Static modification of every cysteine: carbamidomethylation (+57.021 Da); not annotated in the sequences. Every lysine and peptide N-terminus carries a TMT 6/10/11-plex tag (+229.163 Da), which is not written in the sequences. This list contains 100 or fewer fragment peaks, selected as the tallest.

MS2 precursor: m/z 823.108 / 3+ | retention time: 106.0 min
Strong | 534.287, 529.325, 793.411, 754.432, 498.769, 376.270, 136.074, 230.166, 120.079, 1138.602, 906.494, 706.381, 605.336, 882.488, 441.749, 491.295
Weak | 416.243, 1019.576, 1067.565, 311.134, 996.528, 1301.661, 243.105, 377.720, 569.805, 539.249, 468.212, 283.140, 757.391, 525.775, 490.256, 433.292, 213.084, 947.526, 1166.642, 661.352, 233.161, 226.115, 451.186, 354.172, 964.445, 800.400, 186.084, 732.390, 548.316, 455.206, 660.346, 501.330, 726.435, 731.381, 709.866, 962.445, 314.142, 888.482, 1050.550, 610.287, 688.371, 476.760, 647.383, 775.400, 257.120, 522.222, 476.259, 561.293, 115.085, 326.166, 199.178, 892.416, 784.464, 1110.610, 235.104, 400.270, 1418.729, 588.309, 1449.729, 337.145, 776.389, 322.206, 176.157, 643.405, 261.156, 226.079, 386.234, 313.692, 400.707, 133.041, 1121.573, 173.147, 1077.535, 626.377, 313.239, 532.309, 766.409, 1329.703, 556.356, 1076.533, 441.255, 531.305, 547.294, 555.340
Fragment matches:
m/z 120.08: immonium F
m/z 136.07: immonium Y
m/z 186.08: internal NA
m/z 226.12: internal PQ
m/z 230.17: whole tag
m/z 233.16: internal FL-CO
m/z 235.10: internal AY
m/z 243.11: internal QN
m/z 257.12: internal QQ
m/z 261.16: internal FL
m/z 283.14: internal YF-CO
m/z 311.13: internal YF
m/z 314.14: internal QNA
m/z 354.17: internal PQQ
m/z 376.27: y1
m/z 416.24: b1
m/z 468.21: internal PQQN
m/z 491.30: y2
m/z 501.33: a2
m/z 529.33: b2
m/z 539.25: internal PQQNA
m/z 588.31: y3-NH3
m/z 605.34: y3
m/z 610.29: internal PQQNAA
m/z 626.38: b3
m/z 688.37: y4-H2O
m/z 706.38: y4
m/z 726.44: a4
m/z 754.43: b4
m/z 775.40: y5-H2O
m/z 776.39: y5-NH3
m/z 793.41: y5
m/z 882.49: b5
m/z 888.48: y6-H2O
m/z 906.49: y6
m/z 996.53: b6
m/z 1019.58: y7
m/z 1067.57: b7
m/z 1110.61: a8
m/z 1121.57: b8-NH3
m/z 1138.60: b8
m/z 1166.64: y8
m/z 1301.66: b9
m/z 1329.70: y9
What it could be:
* WLPQQNAAYFLLSTNDK 99%
Mods: only the fixed ones
Elemental formula: C109[13C]8H177N25[15N]2O31
Calculated monoisotopic mass: 2466.3313 Da
Explained intensity: 63%
Bond coverage: 16 of 16
Species: Mus musculus
Measured neutral mass: 2466.302 Da
Order taken from the database: none

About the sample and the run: Sample organism: Mus musculus. Sample details: run type: fraction series; material: striatum; mixed conditions: vehicle + L-dopa and sitagliptin + L-dopa; fraction: fraction 01. enzyme=trypsin. Note that the data were acquired on Orbitrap Exploris 240 with HCD fragmentation.